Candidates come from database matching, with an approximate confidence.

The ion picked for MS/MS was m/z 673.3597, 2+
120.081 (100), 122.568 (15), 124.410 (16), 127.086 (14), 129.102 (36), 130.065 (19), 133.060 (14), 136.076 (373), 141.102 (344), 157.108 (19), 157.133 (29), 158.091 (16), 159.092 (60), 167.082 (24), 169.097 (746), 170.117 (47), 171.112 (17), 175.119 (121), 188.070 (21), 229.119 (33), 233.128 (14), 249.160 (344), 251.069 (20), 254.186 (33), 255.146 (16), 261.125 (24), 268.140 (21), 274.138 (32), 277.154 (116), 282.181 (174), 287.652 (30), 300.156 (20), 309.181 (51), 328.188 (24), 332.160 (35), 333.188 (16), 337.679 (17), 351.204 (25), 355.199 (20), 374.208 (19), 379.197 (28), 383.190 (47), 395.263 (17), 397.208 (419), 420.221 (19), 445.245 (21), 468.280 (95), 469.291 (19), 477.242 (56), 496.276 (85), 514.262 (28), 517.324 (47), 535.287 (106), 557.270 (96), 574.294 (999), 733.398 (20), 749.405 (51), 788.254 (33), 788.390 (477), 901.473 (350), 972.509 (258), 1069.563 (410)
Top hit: IYPAIDVPGSGTR (secure, 99%)
Elemental formula: C60H96N16O19
Cleavages seen: 9 of 12
Organism: Echinicola pacifica
Neutral mass: 1344.705 Da
Residues the ladder does not order: I1-Y2, D6-V7, G11-T12
Ion assignments:
120.081 100 n/a
122.568 15 n/a
124.410 16 n/a
127.086 14 n/a
129.102 36 n/a
130.065 19 n/a
133.060 14 n/a
136.076 373 imm Y
141.102 344 PA-CO internal
157.108 19 y1-H2O
157.133 29 n/a
158.091 16 y1-NH3
159.092 60 n/a
167.082 24 n/a
169.097 746 PA internal
170.117 47 n/a
171.112 17 n/a
175.119 121 y1
188.070 21 n/a
229.119 33 ID internal
233.128 14 YP-CO internal
249.160 344 a2
251.069 20 n/a
254.186 33 n/a
255.146 16 n/a
261.125 24 YP internal
268.140 21 n/a
274.138 32 n/a
277.154 116 b2
282.181 174 PAI internal
287.652 30 y6²⁺
300.156 20 AID internal
309.181 51 n/a
328.188 24 IDV internal
332.160 35 YPA internal
333.188 16 y3
337.679 17 n/a
351.204 25 n/a
355.199 20 n/a
374.208 19 b3
379.197 28 n/a
383.190 47 n/a
395.263 17 n/a
397.208 419 PAID internal
420.221 19 y4
445.245 21 b4
468.280 95 n/a
469.291 19 n/a
477.242 56 y5
496.276 85 PAIDV internal
514.262 28 n/a
517.324 47 n/a
535.287 106 y11²⁺
557.270 96 y6-NH3
574.294 999 y6
733.398 20 n/a
749.405 51 n/a
788.254 33 n/a
788.390 477 y8
901.473 350 y9
972.509 258 y10
1069.563 410 y11

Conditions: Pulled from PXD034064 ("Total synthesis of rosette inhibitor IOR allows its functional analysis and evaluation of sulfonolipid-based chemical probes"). The proteins underwent trypsin digestion.